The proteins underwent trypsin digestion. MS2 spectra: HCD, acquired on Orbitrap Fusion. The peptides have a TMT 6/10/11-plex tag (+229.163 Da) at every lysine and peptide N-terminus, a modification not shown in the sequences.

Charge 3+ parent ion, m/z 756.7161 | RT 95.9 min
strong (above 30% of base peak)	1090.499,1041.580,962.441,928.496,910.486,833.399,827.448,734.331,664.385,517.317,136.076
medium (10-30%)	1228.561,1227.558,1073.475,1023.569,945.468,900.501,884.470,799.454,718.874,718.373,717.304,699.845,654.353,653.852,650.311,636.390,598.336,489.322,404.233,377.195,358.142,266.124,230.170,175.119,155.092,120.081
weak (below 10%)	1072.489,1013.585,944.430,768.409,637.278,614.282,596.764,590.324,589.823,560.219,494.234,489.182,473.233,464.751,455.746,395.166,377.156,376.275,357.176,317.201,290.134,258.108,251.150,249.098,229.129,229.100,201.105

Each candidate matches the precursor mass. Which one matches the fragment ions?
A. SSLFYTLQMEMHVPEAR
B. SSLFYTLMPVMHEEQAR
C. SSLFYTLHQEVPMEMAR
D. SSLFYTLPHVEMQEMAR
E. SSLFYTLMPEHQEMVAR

(C)

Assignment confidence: almost certain, 99%
Marked peaks:
- b4, 664.385
- y6, 734.331
- b6, 928.496
- b5, 827.448
- b3, 517.317
- y9, 1090.499
- y8, 962.441
- b6-H2O, 910.486
- y7, 833.399
- b7, 1041.580
- Y immonium, 136.076
- y1, 175.119
- tag ion, 230.170
- y10 M+1, 1228.561
- int PME, 358.142
- b7-H2O, 1023.569
- y10, 1227.558
- y9-NH3, 1073.475
- y3, 377.195
- b2, 404.233
- int HQ, 266.124
- b10^2 M+1, 718.874
- b9^2 M+1, 654.353
- b10^2, 718.373
- a4, 636.390
- b9^2, 653.852
- y6-NH3, 717.304
- a5, 799.454
- F immonium, 120.081
- a3, 489.322
- a6, 900.501
- b8^2 M+1, 590.324
- b8^2, 589.823
- int HQE, 395.166
- a7, 1013.585
- y9-H2O, 1072.489
- int HQEV, 494.234
- b1, 317.201
- int PMEM, 489.182
- int PM, 229.100
- int LH, 251.150
- int QE, 258.108
- int HQE-H2O, 377.156
- y2-NH3, 229.129
- y8-H2O, 944.430
- y10^2, 614.282
- int PMEMA, 560.219
- y5, 637.278
- int PM-CO, 201.105
- int QEV, 357.176